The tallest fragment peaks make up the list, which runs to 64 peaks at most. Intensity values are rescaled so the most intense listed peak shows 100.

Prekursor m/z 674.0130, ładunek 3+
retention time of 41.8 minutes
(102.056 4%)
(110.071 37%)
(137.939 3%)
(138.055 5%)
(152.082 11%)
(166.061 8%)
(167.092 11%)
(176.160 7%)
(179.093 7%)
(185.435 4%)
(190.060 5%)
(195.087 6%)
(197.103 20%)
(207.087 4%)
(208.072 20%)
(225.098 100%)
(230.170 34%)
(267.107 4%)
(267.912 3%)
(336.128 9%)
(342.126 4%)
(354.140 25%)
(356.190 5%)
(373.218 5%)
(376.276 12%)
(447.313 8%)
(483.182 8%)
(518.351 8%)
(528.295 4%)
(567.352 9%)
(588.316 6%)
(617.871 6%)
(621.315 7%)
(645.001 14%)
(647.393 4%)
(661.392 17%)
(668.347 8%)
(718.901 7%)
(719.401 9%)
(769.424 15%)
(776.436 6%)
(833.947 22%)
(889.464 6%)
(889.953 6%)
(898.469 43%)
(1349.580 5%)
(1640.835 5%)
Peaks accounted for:
  376.28 y1 +K[TMT6plex]
  447.31 y2 +A
  518.35 y3 +A
  647.39 y4 +E
  776.44 y5 +E
  567.35 y6++ +K[TMT6plex]
  617.87 y7++ +T
  661.39 y8++ +S
  718.90 y9++ +D
  769.42 y10++ +T
  833.95 y11++ +E
  898.47 y12++ +E
  645.00 y13+++ +H
  225.10 b2 +SH
  354.14 b3 +E
  483.18 b4 +E
  889.46 y12-H2O++
  889.95 y12-NH3++
  207.09 b2-H2O
  336.13 b3-H2O
  197.10 a2
  668.35 precursor-NH3+++
  267.11 internal HE
  102.06 imm E
  110.07 imm H
  230.17 cleaved tag
  719.40 y9++ M+1
Peptide: SHEETDSTK[TMT6plex]EEAAK[TMT6plex]
P(correct): 99%
Mass error: +0.5 ppm; Cleavages seen: 13 of 13; Observed mass: 2019.017 Da

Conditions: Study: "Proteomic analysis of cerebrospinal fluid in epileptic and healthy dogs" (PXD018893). Species of origin: Canis lupus familiaris. Experimental condition: material: cerebrospinal fluid. Digestion was done with trypsin. Instrument of acquisition: Q Exactive Plus.